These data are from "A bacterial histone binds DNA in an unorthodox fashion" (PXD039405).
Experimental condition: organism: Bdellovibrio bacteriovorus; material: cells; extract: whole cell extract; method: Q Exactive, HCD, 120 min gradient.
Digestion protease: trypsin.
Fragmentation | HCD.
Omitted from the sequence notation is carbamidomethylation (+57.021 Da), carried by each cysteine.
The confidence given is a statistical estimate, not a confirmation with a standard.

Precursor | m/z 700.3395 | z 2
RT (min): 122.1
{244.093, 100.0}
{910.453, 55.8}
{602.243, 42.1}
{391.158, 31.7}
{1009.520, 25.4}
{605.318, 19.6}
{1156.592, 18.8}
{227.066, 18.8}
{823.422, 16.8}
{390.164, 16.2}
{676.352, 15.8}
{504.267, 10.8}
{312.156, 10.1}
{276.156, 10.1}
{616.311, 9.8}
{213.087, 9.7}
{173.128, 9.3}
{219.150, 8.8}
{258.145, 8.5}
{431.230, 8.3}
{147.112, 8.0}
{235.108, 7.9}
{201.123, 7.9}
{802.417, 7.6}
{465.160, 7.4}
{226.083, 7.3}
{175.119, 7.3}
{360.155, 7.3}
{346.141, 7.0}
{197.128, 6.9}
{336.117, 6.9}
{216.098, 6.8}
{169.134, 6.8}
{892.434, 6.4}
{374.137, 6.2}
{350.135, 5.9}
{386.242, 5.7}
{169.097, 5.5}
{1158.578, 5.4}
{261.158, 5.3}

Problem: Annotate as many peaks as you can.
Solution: 147.112 y1+; 216.098 a2+; 226.083 b2-H2O+; 227.066 b2-NH3+; 235.108 internal SF; 244.093 b2+; 258.145 y2-H2O+; 276.156 y2+; 374.137 b3-NH3+; 391.158 b3+; 504.267 y4+; 605.318 y5+; 676.352 y6+; 823.422 y7+; 892.434 y8-H2O+; 910.453 y8+; 1009.520 y9+; 1156.592 y10+

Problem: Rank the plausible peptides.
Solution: DQFVSFATLDEK (secure)

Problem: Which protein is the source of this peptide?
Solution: Coenzyme A biosynthesis bifunctional protein CoaBC (dfp, Q6MHI1, Bdellovibrio bacteriovorus), residues 252 to 263.

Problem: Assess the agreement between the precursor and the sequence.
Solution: Calc. m/z 700.3406, error -1.6 ppm.

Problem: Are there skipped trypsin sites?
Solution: Count: 0.

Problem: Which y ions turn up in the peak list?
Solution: y1, y2, y4, y5, y6, y7, y8, y9 and y10.